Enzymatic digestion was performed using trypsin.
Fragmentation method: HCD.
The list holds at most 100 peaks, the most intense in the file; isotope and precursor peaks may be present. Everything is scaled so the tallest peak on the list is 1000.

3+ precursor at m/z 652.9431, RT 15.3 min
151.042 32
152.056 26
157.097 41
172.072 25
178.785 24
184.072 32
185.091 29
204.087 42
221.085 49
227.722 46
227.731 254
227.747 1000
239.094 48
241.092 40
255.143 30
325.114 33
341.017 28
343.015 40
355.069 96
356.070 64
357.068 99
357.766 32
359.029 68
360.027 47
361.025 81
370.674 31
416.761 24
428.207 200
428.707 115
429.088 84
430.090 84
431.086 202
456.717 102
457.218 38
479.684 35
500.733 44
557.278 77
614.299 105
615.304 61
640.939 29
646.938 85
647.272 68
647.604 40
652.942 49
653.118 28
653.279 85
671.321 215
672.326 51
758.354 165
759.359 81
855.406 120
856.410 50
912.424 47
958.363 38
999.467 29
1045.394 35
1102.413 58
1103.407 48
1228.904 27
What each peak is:
y7: 557.28
y8: 614.30
y9: 671.32
y10: 758.35
y11: 855.41
y11^2: 428.21
y12: 912.42
y12^2: 456.72
y13: 999.47
b3: 172.07
b14: 958.36
b15: 1045.39
b16: 1102.41
y2-NH3: 255.14
y10-H2O^2: 370.67
precursor-H2O^3: 646.94
precursor^3: 652.94
y11^2 isotope: 428.71
y12^2 isotope: 457.22
y8 isotope: 615.30
precursor-H2O^3 isotope: 647.27
precursor-H2O^3 2nd isotope: 647.60
precursor^3 isotope: 653.28
y9 isotope: 672.33
y10 isotope: 759.36
y11 isotope: 856.41
b16 isotope: 1103.41
Hits:
  GGGGGGNN[+0.9840]GGSGGASGPSGGGGGGGPR (fair)
  GGGGGGN[+0.9840]NGGSGGASGPSGGGGGGGPR (speculative)
The peaks do not settle the modification site.
Precursor neutral mass: 1955.807 Da